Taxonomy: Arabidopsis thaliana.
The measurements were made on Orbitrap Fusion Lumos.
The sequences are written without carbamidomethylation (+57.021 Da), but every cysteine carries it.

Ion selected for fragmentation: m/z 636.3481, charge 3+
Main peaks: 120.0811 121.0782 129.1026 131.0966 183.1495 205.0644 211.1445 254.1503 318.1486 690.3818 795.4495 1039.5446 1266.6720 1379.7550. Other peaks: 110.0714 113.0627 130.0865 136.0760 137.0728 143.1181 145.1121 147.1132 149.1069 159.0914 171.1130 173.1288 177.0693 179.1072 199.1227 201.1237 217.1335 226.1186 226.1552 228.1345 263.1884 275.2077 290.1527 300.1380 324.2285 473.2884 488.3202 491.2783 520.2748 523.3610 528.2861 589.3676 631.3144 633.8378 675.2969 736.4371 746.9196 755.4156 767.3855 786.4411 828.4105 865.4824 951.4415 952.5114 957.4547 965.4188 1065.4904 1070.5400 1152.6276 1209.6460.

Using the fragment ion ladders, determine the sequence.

The 3+ precursor ion, m/z 636.3481, has neutral mass 1906.022 Da.

y ions, from the C-terminus, starting at water plus a proton (19.018):
y1 147.1132: +128.0954 = K
y2 275.2077: +128.0945 = K
y4 488.3202: +213.1125 = possibly G + R, or N + V
y5 589.3676: +101.0474 = T
y6 736.4371: +147.0695 = F
y7 865.4824: +129.0453 = E
y8 952.5114: +87.0290 = S
y9 1039.5446: +87.0332 = S
y10 1152.6276: +113.0830 = L/I
y11 1209.6460: +57.0184 = G
y12 1266.6720: +57.0260 = G
y13 1379.7550: +113.0830 = L/I
From the last y ion up to MH+: 527.27 = an unread stretch

b ladder from the N-terminus, baseline proton = 1.007:
b2 205.0644: +204.0571 = possibly G + M(+15.99)
b3 318.1486: +113.0842 = L/I
b5 528.2861: +210.1375 = possibly L/I + P
b(n) 755.4156: +227.1295 = possibly A + R, or L/I + N, or Q + V

The steps fix <204.0571>L<210.1375>LGGLSSEFT<213.1125>KK, where a mass stands for residues that they leave open. L stands for leucine or isoleucine, which have the same mass.

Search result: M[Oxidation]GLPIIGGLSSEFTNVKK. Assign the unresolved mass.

Gap 204.0571 -> M[Oxidation]G (204.057)
Gap 210.1375 -> PI (210.137)
Gap 213.1125 -> NV (213.111)
Its calculated mass is 1906.023 Da, and the precursor gives 1906.022.

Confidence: very strong, 99%
Fragment ions: imm(F) 120.0811, y1-18 129.1026, y1-17 130.0865, internal GL-28 143.1181, y1 147.1132, internal GL 171.1130, internal LS-28 173.1288, a2 177.0693, internal LP-28 183.1495, internal LS 201.1237, b2 205.0644, internal LP 211.1445, internal IGG 228.1345, b3-64 254.1503, y2 275.2077, a3 290.1527, b3-18 300.1380, b3 318.1486, internal LPI 324.2285, y4 488.3202, y9^2+ 520.2748, b5 528.2861, y5 589.3676, y12^2+ 633.8378, y13^2+ 690.3818, y6 736.4371, y14^2+ 746.9196, b8 755.4156, y15-18^2+ 786.4411, y15^2+ 795.4495, y7 865.4824, y8 952.5114, y9 1039.5446, y10 1152.6276, y11 1209.6460, y12 1266.6720, y13 1379.7550